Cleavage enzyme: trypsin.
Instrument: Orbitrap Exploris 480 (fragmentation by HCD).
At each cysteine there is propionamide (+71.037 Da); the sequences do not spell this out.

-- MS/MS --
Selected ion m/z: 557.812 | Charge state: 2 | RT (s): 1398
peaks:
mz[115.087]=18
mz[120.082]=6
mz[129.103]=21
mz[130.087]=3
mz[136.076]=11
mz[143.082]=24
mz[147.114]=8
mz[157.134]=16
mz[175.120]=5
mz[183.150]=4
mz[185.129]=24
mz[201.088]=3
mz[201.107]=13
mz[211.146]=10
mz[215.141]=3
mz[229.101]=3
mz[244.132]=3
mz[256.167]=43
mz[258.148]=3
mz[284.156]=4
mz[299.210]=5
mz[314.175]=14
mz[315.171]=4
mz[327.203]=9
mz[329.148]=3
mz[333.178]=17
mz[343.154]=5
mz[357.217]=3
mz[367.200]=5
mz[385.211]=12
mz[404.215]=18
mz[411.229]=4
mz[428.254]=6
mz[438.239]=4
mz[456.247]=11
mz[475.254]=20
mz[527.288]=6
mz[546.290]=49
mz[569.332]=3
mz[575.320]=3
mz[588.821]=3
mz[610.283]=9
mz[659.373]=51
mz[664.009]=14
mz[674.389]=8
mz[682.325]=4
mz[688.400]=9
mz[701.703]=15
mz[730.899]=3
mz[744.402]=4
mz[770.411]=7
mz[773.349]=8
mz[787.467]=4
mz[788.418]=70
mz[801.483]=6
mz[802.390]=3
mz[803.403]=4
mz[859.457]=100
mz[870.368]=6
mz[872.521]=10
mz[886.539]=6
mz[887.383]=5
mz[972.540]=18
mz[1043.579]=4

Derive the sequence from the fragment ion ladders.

In neutral form, the 2+ precursor at m/z 557.812 has a mass of 1113.609 Da.

With water plus a proton (19.018) as the starting point, the y ladder from the C-terminus reads:
y1 147.114: +128.096 = K
y 333.178: +186.064 = possibly W, or A + D, or E + G (order not shown)
y 404.215: +71.037 = A
y 475.254: +71.039 = A
y 546.290: +71.036 = A
y 659.373: +113.083 = L/I
y 788.418: +129.045 = E
y 859.457: +71.039 = A
y 972.540: +113.083 = L/I
y 1043.579: +71.039 = A
Last y ion to MH+: 71.04 = A

b fragments, read from the N-terminus, starting with one proton (1.007):
b2 143.082: +142.075 = a mass that would fit A + A
b3 256.167: +113.085 = L/I
b4 327.203: +71.036 = A
b5 456.247: +129.044 = E
b6 569.332: +113.085 = L/I

Combined: AALAELAAA<gap 186.064>K. These steps give only the mass of each gap. L = Leu or Ile.

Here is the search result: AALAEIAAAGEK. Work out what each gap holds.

The gap of 186.064 is GE, calculated 186.064.
The whole peptide comes to 1113.603 Da, against 1113.609 measured.

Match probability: 0.99
Marked peaks: 115.087 [a2], 129.103 [y1-18], 130.087 [y1-17], 143.082 [b2], 147.114 [y1], 157.134 [int. AL-28], 185.129 [int. AL], 201.088 [int. AE], 256.167 [b3], 258.148 [y2-18], 299.210 [a4], 314.175 [int. LAE], 315.171 [y3-18], 327.203 [b4], 329.148 [int. AAGE], 333.178 [y3], 385.211 [int. ALAE], 404.215 [y4], 428.254 [a5], 438.239 [b5-18], 456.247 [b5], 475.254 [y5], 546.290 [y6], 569.332 [b6], 659.373 [y7], 770.411 [y8-18], 788.418 [y8], 859.457 [y9], 972.540 [y10], 1043.579 [y11]